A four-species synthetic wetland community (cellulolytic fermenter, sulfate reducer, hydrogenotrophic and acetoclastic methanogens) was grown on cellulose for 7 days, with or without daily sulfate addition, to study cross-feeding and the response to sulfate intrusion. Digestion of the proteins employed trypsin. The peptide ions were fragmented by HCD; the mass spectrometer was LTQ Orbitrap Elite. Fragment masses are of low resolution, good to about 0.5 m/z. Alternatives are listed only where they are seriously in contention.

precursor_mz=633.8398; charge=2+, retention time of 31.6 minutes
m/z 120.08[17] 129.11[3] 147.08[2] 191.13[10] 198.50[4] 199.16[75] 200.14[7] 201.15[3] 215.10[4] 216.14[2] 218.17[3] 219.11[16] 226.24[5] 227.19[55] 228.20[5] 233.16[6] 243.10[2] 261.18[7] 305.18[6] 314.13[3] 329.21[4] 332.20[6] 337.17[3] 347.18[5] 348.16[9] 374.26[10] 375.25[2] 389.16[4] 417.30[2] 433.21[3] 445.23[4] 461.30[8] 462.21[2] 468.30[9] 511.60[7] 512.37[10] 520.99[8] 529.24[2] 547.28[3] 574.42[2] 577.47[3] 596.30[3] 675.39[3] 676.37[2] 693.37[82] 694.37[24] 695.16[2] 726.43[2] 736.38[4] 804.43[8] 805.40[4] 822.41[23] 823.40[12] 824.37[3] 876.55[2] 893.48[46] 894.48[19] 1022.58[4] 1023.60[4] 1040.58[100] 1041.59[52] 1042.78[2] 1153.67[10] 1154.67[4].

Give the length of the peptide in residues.
It contains 11 residues.

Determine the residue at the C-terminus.
Residue: lysine (K).

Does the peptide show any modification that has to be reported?
No, none.

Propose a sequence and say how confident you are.
* ILFAEPQYSAK (confident)

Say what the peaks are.
120.08 = imm(F), 129.11 = y1-H2O, 147.08 = y1, 199.16 = a2, 218.17 = y2, 227.19 = b2, 305.18 = y3, 347.18 = y6²⁺, 374.26 = b3, 375.25 = b3 iso1, 417.30 = a4, 445.23 = b4, 468.30 = y4, 520.99 = y9²⁺, 574.42 = b5, 577.47 = y10²⁺, 596.30 = y5, 675.39 = y6-H2O, 693.37 = y6, 694.37 = y6 iso1, 804.43 = y7-H2O, 822.41 = y7, 823.40 = y7 iso1, 893.48 = y8, 894.48 = y8 iso1, 1022.58 = y9-H2O, 1040.58 = y9, 1041.59 = y9 iso1, 1153.67 = y10, 1154.67 = y10 iso1

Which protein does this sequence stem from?
Periplasmic solute binding protein (Ccel_1156, B8I013, Ruminiclostridium cellulolyticum), residues 243 to 253.

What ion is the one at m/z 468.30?
Identity of m/z 468.30: y4 - the last 4 residues (YSAK), charge 1+.

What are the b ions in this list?
b2, b3, b4 and b5.

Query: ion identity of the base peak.
Identity of m/z 1040.58: y9 - the last 9 residues (FAEPQYSAK), charge 1+.